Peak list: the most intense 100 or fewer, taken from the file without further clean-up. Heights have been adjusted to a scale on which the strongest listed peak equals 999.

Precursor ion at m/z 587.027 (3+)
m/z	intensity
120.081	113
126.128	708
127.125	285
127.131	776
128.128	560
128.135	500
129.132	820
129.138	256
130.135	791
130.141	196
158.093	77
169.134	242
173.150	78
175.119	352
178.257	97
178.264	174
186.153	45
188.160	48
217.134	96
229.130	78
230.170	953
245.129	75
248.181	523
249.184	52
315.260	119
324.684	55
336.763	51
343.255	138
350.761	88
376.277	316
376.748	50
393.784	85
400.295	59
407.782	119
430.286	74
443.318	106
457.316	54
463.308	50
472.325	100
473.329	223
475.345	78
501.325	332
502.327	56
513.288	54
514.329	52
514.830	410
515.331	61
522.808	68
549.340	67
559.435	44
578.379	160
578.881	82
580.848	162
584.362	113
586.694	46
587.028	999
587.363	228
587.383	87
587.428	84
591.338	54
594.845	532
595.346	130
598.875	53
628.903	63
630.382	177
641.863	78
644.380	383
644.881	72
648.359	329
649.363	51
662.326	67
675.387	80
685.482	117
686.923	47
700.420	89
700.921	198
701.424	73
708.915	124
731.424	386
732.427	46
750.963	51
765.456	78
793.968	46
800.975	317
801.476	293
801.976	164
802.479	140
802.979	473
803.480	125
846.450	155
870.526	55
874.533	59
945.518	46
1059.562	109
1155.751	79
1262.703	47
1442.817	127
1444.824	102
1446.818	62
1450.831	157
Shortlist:
1. [TMT6plex]-IK[TMT6plex]NVDC[Carbamidomethyl]VLLAR [0.99]
Modified residues: a TMT 6/10/11-plex tag on the N-terminus, a TMT 6/10/11-plex tag on K2 and carbamidomethylation on C6
Molecular formula: C72[13C]8H141N19[15N]2O20S
Species: Cricetulus griseus
Neutral mass: 1758.059 Da
What each peak is: 587.028 precursor+++ | 230.170 tag ion | 129.132 tag reporter | 130.135 tag reporter | 127.131 tag reporter | 126.128 tag reporter | 128.128 tag reporter | 594.845 b6++ | 128.135 tag reporter | 514.830 b5++ | 731.424 y6 | 644.380 b7++ | 175.119 y1 | 127.125 tag reporter | 129.138 tag reporter | 587.363 precursor+++ iso1 | 700.921 b8++ | 130.141 tag reporter | 846.450 y7 | 343.255 b1 | 595.346 b6++ iso1 | 708.915 y10++ | 407.782 b3++ | 315.260 a1 | 1059.562 y9 | 472.325 y4 | 350.761 b2++ | 229.130 y2-NH3 | 158.093 y1-NH3 | 701.424 b8++ iso1 | 644.881 b7++ iso1 | 515.331 b5++ iso1 | 457.316 b4++ | 945.518 y8 | 732.427 y6 iso1

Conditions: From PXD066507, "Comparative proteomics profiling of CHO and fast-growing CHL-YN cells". Sample from Cricetulus griseus. Sample details: tmt channels: CHO-K1-IgG cells, CHL-YN-IgG cells, lung tissue (triplicates); fraction: 24. Proteolysis was carried out with trypsin. The spectra come from Orbitrap Fusion Lumos, and fragmentation was by HCD.